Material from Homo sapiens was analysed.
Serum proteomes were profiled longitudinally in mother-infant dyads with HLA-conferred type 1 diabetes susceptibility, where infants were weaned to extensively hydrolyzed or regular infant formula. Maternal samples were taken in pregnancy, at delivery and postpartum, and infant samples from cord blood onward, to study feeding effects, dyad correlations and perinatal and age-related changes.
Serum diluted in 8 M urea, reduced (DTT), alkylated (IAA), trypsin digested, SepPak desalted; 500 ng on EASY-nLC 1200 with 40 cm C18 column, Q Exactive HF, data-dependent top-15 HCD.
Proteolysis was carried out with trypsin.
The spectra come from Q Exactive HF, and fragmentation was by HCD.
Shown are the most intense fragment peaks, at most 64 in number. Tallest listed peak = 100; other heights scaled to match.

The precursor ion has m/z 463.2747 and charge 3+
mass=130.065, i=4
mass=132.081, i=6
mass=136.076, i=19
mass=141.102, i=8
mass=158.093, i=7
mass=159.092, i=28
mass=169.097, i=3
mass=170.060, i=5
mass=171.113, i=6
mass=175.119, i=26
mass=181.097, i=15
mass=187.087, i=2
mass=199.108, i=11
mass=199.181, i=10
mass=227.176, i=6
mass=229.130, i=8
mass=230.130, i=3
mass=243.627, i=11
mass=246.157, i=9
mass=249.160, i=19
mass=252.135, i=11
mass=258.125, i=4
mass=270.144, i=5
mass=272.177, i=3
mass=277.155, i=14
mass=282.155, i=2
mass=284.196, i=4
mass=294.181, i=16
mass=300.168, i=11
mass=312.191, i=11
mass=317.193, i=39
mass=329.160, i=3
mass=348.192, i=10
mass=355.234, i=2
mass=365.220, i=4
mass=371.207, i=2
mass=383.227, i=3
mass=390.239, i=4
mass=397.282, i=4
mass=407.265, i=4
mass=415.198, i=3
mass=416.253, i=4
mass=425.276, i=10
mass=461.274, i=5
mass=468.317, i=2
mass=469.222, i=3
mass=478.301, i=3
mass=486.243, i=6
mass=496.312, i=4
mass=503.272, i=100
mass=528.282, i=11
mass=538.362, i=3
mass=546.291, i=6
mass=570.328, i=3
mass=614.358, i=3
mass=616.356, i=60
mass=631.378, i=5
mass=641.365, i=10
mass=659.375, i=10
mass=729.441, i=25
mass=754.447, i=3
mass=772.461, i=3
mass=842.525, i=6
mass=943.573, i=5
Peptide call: LYAPTILLWAAR, probability 99%
Elemental formula: C68H106N16O15
Calculated mass: 1386.8024 Da
Error: -0.1 ppm
Share of listed intensity explained: 89%
Cleavages seen: 10 of 11
From protein: Alpha-fetoprotein (AFP, P02771)
Residues: 173-184
Precursor neutral mass: 1386.802 Da
Cleavage: one end was not made by the enzyme
Residues the ladder does not order: L1-Y2
Labelled peaks: 175.119 y1; 246.157 y2; 317.193 y3; 503.272 y4; 616.356 y5; 729.441 y6; 365.220 y6^2+; 842.525 y7; 943.573 y8; 277.155 b2; 348.192 b3; 546.291 b5; 659.375 b6; 772.461 b7; 158.093 y1-NH3; 229.130 y2-NH3; 300.168 y3-NH3; 486.243 y4-NH3; 243.627 y4-NH3^2+; 528.282 b5-H2O; 641.365 b6-H2O; 754.447 b7-H2O; 249.160 a2; 631.378 a6; 141.102 internal-AP-CO; 169.097 internal-AP; 171.113 internal-PT-CO; 181.097 internal-PT-H2O; 199.108 internal-PT; 199.181 internal-IL-CO; 227.176 internal-IL; 230.130 internal-WA-CO; 252.135 internal-APT-H2O; 258.125 internal-WA; 270.144 internal-APT; 294.181 internal-PTI-H2O; 312.191 internal-PTI; 329.160 internal-WAA; 371.207 internal-LWA; 383.227 internal-APTI; 425.276 internal-PTIL; 538.362 internal-PTILL; 136.076 imm. Y; 159.092 imm. W